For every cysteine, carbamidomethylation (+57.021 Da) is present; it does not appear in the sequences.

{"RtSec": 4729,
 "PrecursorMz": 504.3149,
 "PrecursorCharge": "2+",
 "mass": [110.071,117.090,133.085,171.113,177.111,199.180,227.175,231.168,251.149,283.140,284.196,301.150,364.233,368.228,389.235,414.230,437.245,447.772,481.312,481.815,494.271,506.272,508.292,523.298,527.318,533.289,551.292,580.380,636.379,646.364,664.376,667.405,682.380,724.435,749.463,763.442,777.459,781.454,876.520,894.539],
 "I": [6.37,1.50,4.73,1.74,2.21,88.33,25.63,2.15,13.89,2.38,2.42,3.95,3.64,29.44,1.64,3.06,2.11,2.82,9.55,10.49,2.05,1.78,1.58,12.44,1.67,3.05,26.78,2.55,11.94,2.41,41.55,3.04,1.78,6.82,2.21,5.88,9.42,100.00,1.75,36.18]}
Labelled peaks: y2 +LV (231.17) | y3 +H (368.23) | y4 +L (481.31) | y5 +V (580.38) | y6 +S (667.41) | y7 +G (724.44) | y8 +G (781.45) | y9 +L (894.54) | y9 2+ (447.77) | b2 +IL (227.18) | b3 +G (284.20) | b6 +GSV (527.32) | b8 +LH (777.46) | b8 2+ (389.24) | y8-H2O (763.44) | y9-H2O (876.52) | a2 (199.18) | a8 (749.46) | LG internal (171.11) | LH internal (251.15) | GGSV internal (301.15) | LHL internal (364.23) | imm. H (110.07)
Sequences that fit: {"ILGGSVLHLV": "99%"}
Mods: none; Monoisotopic mass: 1006.6175 Da; Mass error: -2.2 ppm; Matched intensity: 73%; From protein: Ubiquitin-like protein NEDD8 (NEDD8, Q15843); Species: Homo sapiens; Order not shown by the fragments: L9-V10

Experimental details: Sample species: Homo sapiens. Fragmentation was done with HCD.